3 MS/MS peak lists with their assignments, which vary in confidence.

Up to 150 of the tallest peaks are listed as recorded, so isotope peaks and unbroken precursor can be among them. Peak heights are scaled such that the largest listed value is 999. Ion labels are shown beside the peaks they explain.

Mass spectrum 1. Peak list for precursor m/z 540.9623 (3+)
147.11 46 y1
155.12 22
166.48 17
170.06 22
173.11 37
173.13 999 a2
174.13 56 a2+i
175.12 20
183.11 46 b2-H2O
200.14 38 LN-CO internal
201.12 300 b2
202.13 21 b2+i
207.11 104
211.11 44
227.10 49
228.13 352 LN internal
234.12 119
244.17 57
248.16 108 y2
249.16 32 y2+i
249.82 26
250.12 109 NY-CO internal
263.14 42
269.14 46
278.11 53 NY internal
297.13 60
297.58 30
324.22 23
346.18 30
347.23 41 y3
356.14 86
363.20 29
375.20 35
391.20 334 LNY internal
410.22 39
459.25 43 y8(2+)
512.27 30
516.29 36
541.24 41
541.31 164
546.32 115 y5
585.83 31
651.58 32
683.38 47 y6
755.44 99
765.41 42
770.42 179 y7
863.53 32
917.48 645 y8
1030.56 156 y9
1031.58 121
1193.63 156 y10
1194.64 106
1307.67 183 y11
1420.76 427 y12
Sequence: TVLNYIFSHAQVTK (0.99)
Explained intensity: 73% | Precursor neutral mass: 1619.865 Da | Order not fixed by the main ion series: T1-V2, A10-Q11

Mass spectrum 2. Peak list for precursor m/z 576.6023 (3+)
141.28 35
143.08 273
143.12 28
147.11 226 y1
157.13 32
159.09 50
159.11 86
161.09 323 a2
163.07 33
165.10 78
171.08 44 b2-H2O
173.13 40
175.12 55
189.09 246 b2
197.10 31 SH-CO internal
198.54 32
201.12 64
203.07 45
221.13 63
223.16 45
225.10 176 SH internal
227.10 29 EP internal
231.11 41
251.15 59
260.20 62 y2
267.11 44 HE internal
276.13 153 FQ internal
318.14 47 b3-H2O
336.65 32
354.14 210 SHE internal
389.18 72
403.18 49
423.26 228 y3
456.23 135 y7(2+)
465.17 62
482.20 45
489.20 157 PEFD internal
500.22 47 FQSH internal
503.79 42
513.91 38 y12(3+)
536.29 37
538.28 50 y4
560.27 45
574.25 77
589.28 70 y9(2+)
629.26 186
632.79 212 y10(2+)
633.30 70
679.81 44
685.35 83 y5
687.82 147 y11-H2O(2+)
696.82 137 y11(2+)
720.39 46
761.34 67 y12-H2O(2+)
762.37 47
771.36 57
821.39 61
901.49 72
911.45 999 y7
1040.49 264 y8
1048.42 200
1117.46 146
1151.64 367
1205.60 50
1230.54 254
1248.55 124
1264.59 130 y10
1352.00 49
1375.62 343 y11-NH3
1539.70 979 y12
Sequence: STFQSHEPEFDYLK (0.99)
Explained intensity: 63% | Precursor neutral mass: 1726.785 Da | Order not fixed by the main ion series: S1-T2, P8-E9

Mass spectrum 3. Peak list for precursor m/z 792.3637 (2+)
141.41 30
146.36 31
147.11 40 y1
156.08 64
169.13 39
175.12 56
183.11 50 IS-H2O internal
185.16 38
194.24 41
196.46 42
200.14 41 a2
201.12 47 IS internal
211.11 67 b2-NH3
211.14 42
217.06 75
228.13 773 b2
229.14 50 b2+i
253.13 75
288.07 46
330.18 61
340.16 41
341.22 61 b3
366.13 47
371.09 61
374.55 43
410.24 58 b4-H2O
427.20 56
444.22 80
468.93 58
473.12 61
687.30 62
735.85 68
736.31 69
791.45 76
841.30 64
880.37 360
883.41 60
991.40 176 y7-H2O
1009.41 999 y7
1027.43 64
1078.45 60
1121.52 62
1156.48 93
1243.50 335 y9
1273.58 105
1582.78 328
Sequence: LNISFPATGC[Glutathione]QK (0.35)
Precursor neutral mass: 1582.713 Da

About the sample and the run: Derived from Homo sapiens. The study develops a BioID proximity-labelling design for endogenous p53 in which a T2A-BirA* module is knocked into the TP53 locus and a base editor converts T2A cleavage into a p53-BirA* fusion, giving isogenic control and bait populations. Endogenous-design samples are compared with forced overexpression of p53-BirA* and parental controls by label-free quantification after doxorubicin treatment, in biological triplicate. The digesting enzyme was trypsin. MS used: Q Exactive. The software merged each recognised isotope cluster into one peak at charge 1.